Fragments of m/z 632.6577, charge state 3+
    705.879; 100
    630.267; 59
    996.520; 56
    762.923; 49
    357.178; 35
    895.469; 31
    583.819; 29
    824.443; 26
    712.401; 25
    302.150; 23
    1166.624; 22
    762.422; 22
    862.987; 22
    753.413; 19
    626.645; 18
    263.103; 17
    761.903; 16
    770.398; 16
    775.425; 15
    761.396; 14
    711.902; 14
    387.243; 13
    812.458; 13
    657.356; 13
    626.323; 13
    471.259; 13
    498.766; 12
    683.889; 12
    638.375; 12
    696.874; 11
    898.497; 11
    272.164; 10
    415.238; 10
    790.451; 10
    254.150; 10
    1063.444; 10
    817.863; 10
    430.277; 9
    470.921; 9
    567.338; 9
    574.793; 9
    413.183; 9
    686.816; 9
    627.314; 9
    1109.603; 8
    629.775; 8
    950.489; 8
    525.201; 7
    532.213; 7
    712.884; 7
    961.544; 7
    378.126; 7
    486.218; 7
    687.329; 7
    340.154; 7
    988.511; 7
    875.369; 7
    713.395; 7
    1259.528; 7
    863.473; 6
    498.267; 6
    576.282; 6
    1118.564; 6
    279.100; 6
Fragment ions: 430.277 = y4 | 567.338 = y5 +H | 638.375 = y6 +A | 753.413 = y7 +D | 824.443 = y8 +A | 895.469 = y9 +A | 996.520 = y10 +T | 498.766 = y10++ | 1109.603 = y11 +L | 1166.624 = y12 +G | 583.819 = y12++ | 657.356 = y13++ +F | 705.879 = y14++ +P | 770.398 = y15++ +E | 357.178 = b3 +DQL | 486.218 = b4 +E | 696.874 = y14-H2O++ | 761.396 = y15-H2O++ | 340.154 = b3-NH3 | 626.645 = parent-H2O+++ | 302.150 = int(PFG) | 761.903 = y15-H2O++ M+1
Rank 1: DQLEPFGLTAADAHAALR, very high
Formula: C83H130N24O27; Calculated mass: 1894.9537 Da; Mass error: -1.3 ppm; Explained intensity: 49%; Backbone bonds with an ion: 12 of 17; Species: Myxococcus xanthus; Order not fixed by the main ion series: D1-L3, A15-R18

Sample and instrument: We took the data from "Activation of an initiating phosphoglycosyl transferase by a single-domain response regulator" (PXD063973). Sample source (organism): Myxococcus xanthus DK 1622. Experimental condition: strain: DK1622 background; material: cells. Protease for the digest: trypsin. The instrument was Orbitrap Exploris 480, and the fragmentation method was HCD.